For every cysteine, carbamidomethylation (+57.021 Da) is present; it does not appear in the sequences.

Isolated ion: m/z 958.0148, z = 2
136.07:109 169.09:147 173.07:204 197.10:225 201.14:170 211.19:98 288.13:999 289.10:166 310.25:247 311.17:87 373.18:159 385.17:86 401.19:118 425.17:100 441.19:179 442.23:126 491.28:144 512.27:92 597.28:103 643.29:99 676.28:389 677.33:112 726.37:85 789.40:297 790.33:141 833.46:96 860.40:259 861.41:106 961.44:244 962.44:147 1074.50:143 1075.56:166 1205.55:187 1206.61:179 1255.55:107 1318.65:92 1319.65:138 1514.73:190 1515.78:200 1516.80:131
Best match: TADIPVLMLTALGQTQDK, almost certain
Modifications: none; Molecular formula: C83H143N21O28S; Mass error: +1.0 ppm; Intensity explained: 62%; Bond coverage: 11 of 17; Order taken from the database: T1-A2, P5-V6, G13-Q14, T15-K18
Peak identities: 288.13 -> b3, 676.28 -> y6, 789.40 -> y7, 860.40 -> y8, 961.44 -> y9, 173.07 -> b2, 1515.78 -> y14 isotope, 1514.73 -> y14, 1205.55 -> y11, 1206.61 -> y11 isotope, 373.18 -> a4, 962.44 -> y9 isotope, 491.28 -> y4, 1074.50 -> y10, 790.33 -> y7 isotope, 401.19 -> b4, 677.33 -> y6 isotope, 861.41 -> y8 isotope, 597.28 -> b6, 1318.65 -> y12

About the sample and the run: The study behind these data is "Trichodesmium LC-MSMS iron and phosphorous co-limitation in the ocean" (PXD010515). Species sampled: Trichodesmium erythraeum IMS101. The sample: strain: IMS101. Proteins were cut into peptides with trypsin. Acquisition instrument: Orbitrap Fusion. Fragment m/z values are accurate only to about 0.5.